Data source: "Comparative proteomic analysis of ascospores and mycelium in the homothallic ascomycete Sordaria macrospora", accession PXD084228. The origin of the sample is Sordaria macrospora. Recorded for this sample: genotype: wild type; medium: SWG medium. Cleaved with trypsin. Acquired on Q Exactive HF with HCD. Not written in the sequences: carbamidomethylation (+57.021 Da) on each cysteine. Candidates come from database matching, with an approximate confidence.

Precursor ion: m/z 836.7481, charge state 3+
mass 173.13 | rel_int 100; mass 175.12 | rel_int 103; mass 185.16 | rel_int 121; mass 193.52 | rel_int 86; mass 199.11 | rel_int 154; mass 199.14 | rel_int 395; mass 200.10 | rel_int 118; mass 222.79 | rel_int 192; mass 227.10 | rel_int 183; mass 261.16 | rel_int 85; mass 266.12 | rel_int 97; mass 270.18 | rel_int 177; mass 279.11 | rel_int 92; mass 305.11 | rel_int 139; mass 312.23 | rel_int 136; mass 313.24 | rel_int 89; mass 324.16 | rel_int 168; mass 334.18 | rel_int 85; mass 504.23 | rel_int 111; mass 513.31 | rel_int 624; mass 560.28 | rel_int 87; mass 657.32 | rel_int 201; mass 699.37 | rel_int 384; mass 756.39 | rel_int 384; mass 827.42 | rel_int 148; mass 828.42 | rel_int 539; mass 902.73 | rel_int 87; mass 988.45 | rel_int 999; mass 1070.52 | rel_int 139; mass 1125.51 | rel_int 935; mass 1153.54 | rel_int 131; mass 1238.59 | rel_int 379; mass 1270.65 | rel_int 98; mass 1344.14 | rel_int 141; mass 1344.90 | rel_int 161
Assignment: PPEYGIVAQDTVIHCEGEPIQR, near certain, 99%
PTMs: only the fixed ones
Molecular formula: C109H170N30O36S
Theoretical neutral mass: 2507.2115 Da
Matched intensity: 74%
Backbone bonds with an ion: 12 of 21
Source protein: CDC48 protein (SMACR_00109, A0A8S8ZNS3)
Location: 190-211
Taxon: Sordaria macrospora
Neutral mass: 2507.222 Da
Order taken from the database: P1-E3, Y4-I6, Q9-D10, T11-V12, G17-E18, P19-Q21
Assignments:
ion	m/z
y8	988.45
y9	1125.51
y4	513.31
y7	828.42
y6	699.37
b7	756.39
y10	1238.59
b6	657.32
PE internal	227.10
GIV internal	270.18
b3	324.16
PE-CO internal	199.11
b8	827.42
b10	1070.52
b11-H2O	1153.54
AQ internal	200.10
y1	175.12
b12	1270.65
YGI internal	334.18